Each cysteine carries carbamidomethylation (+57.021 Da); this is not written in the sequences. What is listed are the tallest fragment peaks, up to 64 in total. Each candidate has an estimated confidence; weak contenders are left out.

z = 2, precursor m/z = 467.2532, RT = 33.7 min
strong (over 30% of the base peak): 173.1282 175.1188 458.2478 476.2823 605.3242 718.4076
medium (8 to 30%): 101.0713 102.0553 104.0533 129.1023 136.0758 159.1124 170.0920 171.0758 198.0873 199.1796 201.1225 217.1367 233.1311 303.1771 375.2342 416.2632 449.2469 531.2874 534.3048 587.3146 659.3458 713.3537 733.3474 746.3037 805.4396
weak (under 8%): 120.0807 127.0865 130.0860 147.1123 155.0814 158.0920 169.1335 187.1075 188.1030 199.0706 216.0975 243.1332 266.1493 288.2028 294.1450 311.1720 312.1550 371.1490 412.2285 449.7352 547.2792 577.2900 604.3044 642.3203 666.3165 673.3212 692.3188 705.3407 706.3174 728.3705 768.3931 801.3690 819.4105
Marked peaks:
m/z 458.2478: precursor-H2O²⁺
m/z 476.2823: y4
m/z 175.1188: y1
m/z 605.3242: y5
m/z 718.4076: y6
m/z 173.1282: internal SL-CO
m/z 587.3146: y5-H2O
m/z 198.0873: b2-H2O
m/z 375.2342: y3
m/z 101.0713: a1
m/z 805.4396: y7
m/z 201.1225: internal SL
m/z 102.0553: imm. E
m/z 312.1550: b3-NH3
m/z 158.0920: y1-NH3
m/z 216.0975: b2
m/z 188.1030: a2
m/z 243.1332: internal LE
m/z 288.2028: y2
m/z 199.0706: b2-NH3
m/z 311.1720: b3-H2O
Suggested sequence: QSLETSIR - 0.99
Modifications: none; Explained intensity: 57%; Cleavages seen: 7 of 7; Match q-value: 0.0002; Measured neutral mass: 932.492 Da; Residues whose order the peaks leave open: none

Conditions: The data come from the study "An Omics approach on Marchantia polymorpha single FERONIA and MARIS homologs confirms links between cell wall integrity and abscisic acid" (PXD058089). Source organism: Marchantia polymorpha. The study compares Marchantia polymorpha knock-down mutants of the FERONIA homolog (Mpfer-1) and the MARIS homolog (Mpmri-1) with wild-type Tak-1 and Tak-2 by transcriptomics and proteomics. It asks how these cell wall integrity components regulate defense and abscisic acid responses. Sample details: run type: fraction series; material: thallus with rhizoids; pooled conditions: Tak-1, Tak-2, Mpfer-1, Mpmri-1; extract: strong cation exchange fractionation; fraction: SCX fraction 6. Protease used: trypsin. Spectra from Q Exactive Plus, fragmentation method HCD.